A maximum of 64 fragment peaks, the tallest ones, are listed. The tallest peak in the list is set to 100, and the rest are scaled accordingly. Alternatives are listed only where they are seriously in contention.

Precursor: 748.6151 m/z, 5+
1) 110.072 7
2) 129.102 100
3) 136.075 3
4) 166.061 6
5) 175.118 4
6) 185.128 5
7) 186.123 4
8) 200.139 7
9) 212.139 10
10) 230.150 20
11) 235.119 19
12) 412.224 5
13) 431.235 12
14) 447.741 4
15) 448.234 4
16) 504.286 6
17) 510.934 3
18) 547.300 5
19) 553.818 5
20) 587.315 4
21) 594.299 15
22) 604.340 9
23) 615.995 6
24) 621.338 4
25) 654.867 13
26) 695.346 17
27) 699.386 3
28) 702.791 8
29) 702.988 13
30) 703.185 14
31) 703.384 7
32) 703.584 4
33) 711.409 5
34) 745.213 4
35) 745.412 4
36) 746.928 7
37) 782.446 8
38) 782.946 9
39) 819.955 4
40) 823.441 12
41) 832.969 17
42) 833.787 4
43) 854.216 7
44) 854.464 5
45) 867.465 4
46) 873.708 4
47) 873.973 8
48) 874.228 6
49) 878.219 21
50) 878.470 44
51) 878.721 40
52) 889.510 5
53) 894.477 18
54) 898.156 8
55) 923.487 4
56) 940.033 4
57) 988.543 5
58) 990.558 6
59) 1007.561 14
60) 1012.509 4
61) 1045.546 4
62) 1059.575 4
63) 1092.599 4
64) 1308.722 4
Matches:
- TKPHVNVGTIGHVD[-18.0106]HGKTTLTAAITTVLAKTYGGAAR [more likely than not, 70%]
- TKPHVNVGT[-18.0106]IGHVDHGKTTLTAAITTVLAKTYGGAAR [less likely, 5%]
The fragments leave the site open.
Observed mass: 3738.039 Da
Peak labels under the best match:
m/z 878.470: b26³⁺
m/z 230.150: b2
m/z 235.119: internal PH
m/z 894.477: y9
m/z 695.346: y7
m/z 832.969: y17²⁺
m/z 594.299: y6
m/z 1007.561: y10
m/z 654.867: y13²⁺
m/z 823.441: y8
m/z 431.235: y5
m/z 212.139: b2-H2O
m/z 604.340: y12²⁺
m/z 782.946: y16²⁺ 13C
m/z 782.446: y16²⁺
m/z 898.156: y27³⁺
m/z 746.928: y15²⁺
m/z 110.072: immonium H
m/z 200.139: internal AK
m/z 990.558: y20²⁺
m/z 504.286: y10²⁺
m/z 185.128: internal AI
m/z 889.510: y18²⁺
m/z 547.300: internal PHVNV
m/z 711.409: y14²⁺
m/z 412.224: y8²⁺
m/z 553.818: y11²⁺
m/z 988.543: y30³⁺
m/z 1092.599: y33³⁺
m/z 940.033: y19²⁺
m/z 175.118: y1
m/z 587.315: b17³⁺
m/z 1308.722: y13
m/z 621.338: b12²⁺
m/z 186.123: internal GK
m/z 447.741: y9²⁺
m/z 745.412: prec-NH3⁵⁺ 13C
m/z 745.213: prec-NH3⁵⁺
m/z 1059.575: y32³⁺
m/z 136.075: immonium Y

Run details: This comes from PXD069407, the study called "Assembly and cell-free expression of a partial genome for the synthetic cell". Sample conditions: material: cell-free expression reaction (PURE system); time: 16 h at 37 °C; extract: tryptic digest. Proteins were proteolysed with trypsin. The instrument in this experiment was Q Exactive.